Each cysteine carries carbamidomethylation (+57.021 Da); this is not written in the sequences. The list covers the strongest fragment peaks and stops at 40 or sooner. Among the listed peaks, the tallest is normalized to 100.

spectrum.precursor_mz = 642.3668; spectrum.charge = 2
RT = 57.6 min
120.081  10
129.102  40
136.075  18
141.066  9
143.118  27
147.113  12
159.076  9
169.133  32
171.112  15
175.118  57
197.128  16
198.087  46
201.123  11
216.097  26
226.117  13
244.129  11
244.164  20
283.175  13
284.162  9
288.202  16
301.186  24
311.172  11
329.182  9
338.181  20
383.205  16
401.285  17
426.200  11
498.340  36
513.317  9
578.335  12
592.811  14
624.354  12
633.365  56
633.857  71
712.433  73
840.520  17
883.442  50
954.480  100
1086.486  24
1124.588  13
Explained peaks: 175.118 y1 | 288.202 y2 | 401.285 y3 | 712.433 y6 | 840.520 y7 | 578.335 y10^2 | 216.097 b2 | 329.182 b3 | 883.442 b8 | 198.087 b2-H2O | 311.172 b3-H2O | 426.200 b4-H2O | 301.186 a3 | 633.365 parent-H2O^2 | 633.857 parent-NH3^2 | 169.133 int PV-CO | 197.128 int PV | 201.123 int SI | 244.129 int DK
Match: QSIDKPVDILR
Probability: 0.99
Modified residues: none
Formula: C56H98N16O18
Calculated monoisotopic mass: 1282.7245 Da
Explained intensity: 56%
Cleavages seen: 8 of 10
Precursor neutral mass: 1282.719 Da
Order taken from the database: P6-D8

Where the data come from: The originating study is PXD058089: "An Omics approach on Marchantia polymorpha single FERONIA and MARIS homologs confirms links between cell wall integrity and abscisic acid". Taxonomy: Marchantia polymorpha. Conditions of this sample: run type: fraction series; material: thallus with rhizoids; pooled conditions: Tak-1, Tak-2, Mpfer-1, Mpmri-1; extract: strong cation exchange fractionation; fraction: SCX fraction 7. The peptides result from digestion with trypsin. Recorded with HCD fragmentation (instrument: Q Exactive Plus).